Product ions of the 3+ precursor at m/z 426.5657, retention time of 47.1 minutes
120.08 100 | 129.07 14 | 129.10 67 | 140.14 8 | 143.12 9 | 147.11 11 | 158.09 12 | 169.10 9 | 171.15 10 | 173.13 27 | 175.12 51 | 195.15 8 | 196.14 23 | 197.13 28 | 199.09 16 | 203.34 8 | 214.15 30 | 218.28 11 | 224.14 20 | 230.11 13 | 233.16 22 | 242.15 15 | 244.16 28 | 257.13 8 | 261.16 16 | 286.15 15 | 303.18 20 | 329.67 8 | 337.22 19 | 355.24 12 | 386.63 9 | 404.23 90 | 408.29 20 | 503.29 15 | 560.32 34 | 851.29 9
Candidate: QIIFDTGVTQR (0.99)
Modifications: none; Elemental formula: C56H92N16O18; Calculated mass: 1276.6776 Da; Precursor error: -1.8 ppm; Matched intensity: 60%; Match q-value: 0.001; Protein match: Multicopper oxidase abr1 (abr1, Q4WZB4); Observed mass: 1276.675 Da; Residues the ladder does not order: Q1-I2, F4-T6
Annotated peaks: 120.08 -> F immonium; 158.09 -> y1-NH3; 175.12 -> y1; 214.15 -> a2; 224.14 -> b2-H2O; 230.11 -> internal TQ; 233.16 -> internal IF-CO; 242.15 -> b2; 261.16 -> internal IF; 286.15 -> y2-NH3; 303.18 -> y2; 337.22 -> b3-H2O; 355.24 -> b3; 404.23 -> y3; 503.29 -> y4; 560.32 -> y5

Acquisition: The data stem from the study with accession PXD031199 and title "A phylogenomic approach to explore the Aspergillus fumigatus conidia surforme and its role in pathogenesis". Sample details: material: conidial surface peptides (trypsin shaving); medium: potato dextrose agar. Proteins were digested with trypsin. Mass spectrometer used: Q Exactive HF.